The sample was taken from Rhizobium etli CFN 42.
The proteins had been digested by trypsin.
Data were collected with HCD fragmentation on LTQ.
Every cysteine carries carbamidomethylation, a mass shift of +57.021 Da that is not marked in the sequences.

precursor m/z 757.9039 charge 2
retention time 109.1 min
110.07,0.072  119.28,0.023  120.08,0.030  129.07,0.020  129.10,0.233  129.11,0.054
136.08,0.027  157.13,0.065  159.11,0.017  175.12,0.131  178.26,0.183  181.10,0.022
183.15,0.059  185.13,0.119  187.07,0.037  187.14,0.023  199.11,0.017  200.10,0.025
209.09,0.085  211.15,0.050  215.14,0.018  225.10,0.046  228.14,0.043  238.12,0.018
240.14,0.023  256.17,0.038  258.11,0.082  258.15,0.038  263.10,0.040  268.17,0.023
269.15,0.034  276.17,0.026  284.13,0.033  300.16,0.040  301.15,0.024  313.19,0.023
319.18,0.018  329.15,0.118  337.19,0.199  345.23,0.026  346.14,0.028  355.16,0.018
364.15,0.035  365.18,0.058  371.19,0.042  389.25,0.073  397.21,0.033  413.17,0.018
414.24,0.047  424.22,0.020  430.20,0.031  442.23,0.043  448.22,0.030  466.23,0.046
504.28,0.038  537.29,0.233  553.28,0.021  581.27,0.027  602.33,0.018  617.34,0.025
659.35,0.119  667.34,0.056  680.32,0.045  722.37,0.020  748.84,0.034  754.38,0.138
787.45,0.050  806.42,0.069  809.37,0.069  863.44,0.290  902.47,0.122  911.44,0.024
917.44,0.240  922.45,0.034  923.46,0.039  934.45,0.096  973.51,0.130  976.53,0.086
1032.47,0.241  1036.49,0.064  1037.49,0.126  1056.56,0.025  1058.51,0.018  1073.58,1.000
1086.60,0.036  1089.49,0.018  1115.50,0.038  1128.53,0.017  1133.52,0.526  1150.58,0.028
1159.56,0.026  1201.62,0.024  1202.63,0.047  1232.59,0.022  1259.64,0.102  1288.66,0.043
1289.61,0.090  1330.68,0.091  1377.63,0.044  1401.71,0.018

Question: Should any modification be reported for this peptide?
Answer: Modifications to report: none.

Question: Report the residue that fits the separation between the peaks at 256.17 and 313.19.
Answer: The distance between the peaks is 57.02, which fits the residue mass of glycine (G), 57.02.

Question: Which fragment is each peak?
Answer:
175.12 y1
345.23 y3
602.33 y5
659.35 y6
806.42 y7
863.44 y8
976.53 y9
1073.58 y10
537.29 y10++
1202.63 y11
1259.64 y12
1330.68 y13
1401.71 y14
185.13 b2
256.17 b3
313.19 b4
442.23 b5
1056.56 y10-NH3
424.22 b5-H2O
157.13 a2
414.24 a5
200.10 int(AAG)
258.11 int(AGE)
268.17 int(PLG)
284.13 int(GEP)
300.16 int(EAV)
329.15 int(QEA)
355.16 int(AGEP)
397.21 int(GEPL)
120.08 imm F

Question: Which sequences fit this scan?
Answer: IAAGEPLGFGQEAVR (confidence 99%)
Further peaks fit a co-eluting peptide: FDTINLESTETSR/2 at m/z 756.87, with b2 263.10, b3 364.15, y6 680.32, y7 809.37, y8 922.45, y9 1036.49